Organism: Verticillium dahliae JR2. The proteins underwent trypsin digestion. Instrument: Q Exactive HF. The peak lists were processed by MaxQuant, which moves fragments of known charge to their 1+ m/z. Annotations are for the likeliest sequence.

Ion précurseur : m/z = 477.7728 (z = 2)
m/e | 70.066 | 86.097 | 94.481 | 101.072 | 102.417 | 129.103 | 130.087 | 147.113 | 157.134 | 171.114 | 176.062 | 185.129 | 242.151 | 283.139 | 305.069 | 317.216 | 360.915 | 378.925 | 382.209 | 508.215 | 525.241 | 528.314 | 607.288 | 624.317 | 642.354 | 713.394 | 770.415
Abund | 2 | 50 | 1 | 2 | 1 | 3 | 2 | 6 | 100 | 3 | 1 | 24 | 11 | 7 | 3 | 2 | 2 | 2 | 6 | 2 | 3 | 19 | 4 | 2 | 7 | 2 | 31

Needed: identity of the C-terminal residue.
Residue: lysine (K).

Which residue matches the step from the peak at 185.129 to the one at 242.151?
Observed 57.022, residue mass 57.021, matched to glycine (G).

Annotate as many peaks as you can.
- y1 +K, 147.113
- y3 +AV, 317.216
- y5 +PN, 528.314
- y6 +N, 642.354
- y7 +A, 713.394
- y8 +G, 770.415
- b2 +AL, 185.129
- b3 +G, 242.151
- y1-H2O, 129.103
- y1-NH3, 130.087
- a2, 157.134
- int(LG), 171.114
- int(ANP), 283.139
- int(PNAV), 382.209
- imm(P), 70.066
- imm(L/I), 86.097

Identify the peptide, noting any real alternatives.
ALGANPNAVK
Confidence in the match: 99%
Close rivals: none found

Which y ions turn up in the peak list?
y1, y3, y5, y6, y7 and y8.

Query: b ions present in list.
b2 and b3.